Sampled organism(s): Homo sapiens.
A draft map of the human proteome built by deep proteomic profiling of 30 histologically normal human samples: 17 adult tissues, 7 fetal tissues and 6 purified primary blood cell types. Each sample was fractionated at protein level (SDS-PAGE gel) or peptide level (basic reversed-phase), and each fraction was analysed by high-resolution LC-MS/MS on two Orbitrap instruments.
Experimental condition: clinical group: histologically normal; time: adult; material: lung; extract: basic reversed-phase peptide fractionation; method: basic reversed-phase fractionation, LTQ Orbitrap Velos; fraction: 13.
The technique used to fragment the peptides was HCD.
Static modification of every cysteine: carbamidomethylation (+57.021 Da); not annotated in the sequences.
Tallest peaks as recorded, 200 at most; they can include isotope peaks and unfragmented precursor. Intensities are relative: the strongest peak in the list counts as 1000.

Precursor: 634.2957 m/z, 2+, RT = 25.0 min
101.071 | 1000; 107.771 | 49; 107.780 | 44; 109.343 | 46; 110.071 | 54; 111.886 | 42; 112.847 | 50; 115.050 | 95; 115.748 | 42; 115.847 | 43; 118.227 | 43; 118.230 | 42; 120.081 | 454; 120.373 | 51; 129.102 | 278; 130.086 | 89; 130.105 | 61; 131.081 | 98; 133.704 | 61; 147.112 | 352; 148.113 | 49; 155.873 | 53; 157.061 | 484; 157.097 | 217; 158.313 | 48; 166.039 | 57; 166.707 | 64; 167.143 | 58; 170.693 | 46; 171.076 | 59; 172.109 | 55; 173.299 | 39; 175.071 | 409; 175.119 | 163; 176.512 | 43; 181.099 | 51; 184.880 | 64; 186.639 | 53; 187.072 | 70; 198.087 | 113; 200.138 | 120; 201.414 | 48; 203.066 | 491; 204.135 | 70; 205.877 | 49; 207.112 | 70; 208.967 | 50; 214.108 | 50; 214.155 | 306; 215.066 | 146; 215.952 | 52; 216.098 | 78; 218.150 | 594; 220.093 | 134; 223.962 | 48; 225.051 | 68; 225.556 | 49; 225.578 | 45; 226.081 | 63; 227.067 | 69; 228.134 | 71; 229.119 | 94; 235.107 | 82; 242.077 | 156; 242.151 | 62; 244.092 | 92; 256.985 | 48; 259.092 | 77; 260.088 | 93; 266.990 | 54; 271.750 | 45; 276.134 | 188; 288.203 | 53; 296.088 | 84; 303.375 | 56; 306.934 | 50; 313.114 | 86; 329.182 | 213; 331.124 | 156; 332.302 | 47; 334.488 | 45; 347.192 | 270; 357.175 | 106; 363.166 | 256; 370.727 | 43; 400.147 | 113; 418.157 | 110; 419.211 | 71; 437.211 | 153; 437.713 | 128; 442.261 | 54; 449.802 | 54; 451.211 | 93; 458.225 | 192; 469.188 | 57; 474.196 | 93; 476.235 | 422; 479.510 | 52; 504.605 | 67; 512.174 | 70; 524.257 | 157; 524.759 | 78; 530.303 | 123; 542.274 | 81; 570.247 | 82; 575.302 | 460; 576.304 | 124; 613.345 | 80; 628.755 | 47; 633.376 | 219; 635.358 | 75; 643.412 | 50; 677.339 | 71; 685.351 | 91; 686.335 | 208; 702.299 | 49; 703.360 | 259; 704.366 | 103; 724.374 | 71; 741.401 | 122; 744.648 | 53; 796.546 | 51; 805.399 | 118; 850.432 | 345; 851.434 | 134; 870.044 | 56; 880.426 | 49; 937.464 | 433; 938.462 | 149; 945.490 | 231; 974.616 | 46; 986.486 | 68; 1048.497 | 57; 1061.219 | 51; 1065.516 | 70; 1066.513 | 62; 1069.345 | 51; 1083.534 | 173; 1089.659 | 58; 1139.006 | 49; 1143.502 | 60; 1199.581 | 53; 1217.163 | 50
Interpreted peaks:
- y1 +K, 147.112
- y2 +A, 218.150
- y3 +E, 347.192
- y4 +E, 476.235
- y5 +V, 575.302
- y6 +Q, 703.360
- y7 +F, 850.432
- y8 +S, 937.464
- y9 +Q, 1065.516
- b2 +SD, 203.066
- b3 +Q, 331.124
- b4 +S, 418.157
- y1-H2O, 129.102
- y1-NH3, 130.086
- y2-H2O, 200.138
- y3-H2O, 329.182
- y4-H2O, 458.225
- y6-H2O, 685.351
- y6-NH3, 686.335
- y9-NH3, 1048.497
- y9-H2O++, 524.257
- b3-H2O, 313.114
- b4-H2O, 400.147
- a2, 175.071
- internal QS-H2O, 198.087
- internal SF-CO, 207.112
- internal QS, 216.098
- internal QV, 228.134
- internal VE, 229.119
- internal SF, 235.107
- internal DQ, 244.092
- internal EE, 259.092
- internal FQ, 276.134
- internal QVE, 357.175
- internal QSF, 363.166
- imm. Q, 101.071
- imm. F, 120.081
- y1-H2O M+1, 130.105
- y9-H2O++ M+1, 524.759
- y5 M+1, 576.304
- y6 M+1, 704.366
- y7 M+1, 851.434
- y8 M+1, 938.462
- y9 M+1, 1066.513
Proposed peptides:
#1 SDQSFQVEEAK (secure)
Formula: C53H82N14O22 | Calculated monoisotopic mass: 1266.5728 Da | Error: +3.2 ppm | Backbone bonds with an ion: 9 of 10 | Source protein: Laminin subunit gamma-2 (LAMC2, Q13753) | Species: Homo sapiens